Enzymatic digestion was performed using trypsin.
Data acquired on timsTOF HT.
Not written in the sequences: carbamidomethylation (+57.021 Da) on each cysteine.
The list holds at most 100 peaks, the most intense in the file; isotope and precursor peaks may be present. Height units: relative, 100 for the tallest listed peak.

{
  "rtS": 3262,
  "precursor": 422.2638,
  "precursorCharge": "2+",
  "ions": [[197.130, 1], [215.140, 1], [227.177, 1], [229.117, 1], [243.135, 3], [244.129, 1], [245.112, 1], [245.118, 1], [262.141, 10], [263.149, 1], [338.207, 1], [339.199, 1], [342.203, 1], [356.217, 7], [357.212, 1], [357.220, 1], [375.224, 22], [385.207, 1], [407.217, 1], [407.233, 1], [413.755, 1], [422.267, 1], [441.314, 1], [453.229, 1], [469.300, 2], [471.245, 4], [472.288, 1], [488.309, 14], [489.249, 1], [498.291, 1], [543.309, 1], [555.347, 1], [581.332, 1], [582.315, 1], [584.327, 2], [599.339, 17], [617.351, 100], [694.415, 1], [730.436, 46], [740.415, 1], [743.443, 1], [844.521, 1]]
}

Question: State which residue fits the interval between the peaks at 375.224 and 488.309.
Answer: The separation is 113.085, consistent with leucine or isoleucine (L/I) at residue mass 113.084.

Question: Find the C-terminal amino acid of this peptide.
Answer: Residue: lysine (K).

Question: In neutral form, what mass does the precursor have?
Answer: Result 842.513 Da; calc: (m/z − 1.00728) × 2.

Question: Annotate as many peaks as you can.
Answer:
y2 +DK: 262.141
y3 +I: 375.224
y4 +I: 488.309
y5 +E: 617.351
y6 +I: 730.436
b2 +LI: 227.177
b3 +E: 356.217
b4 +I: 469.300
y2-H2O: 244.129
y2-NH3: 245.112
y3-H2O: 357.212
y5-H2O: 599.339
b3-H2O: 338.207
precursor-NH3^2: 413.755
internal-IE-CO: 215.140
internal-ID: 229.117
internal-IE: 243.135
internal-IID: 342.203
internal-EIID: 471.245
b3 M+1: 357.220

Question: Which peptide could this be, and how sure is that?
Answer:
1. LIEIIDK (confident, 98%)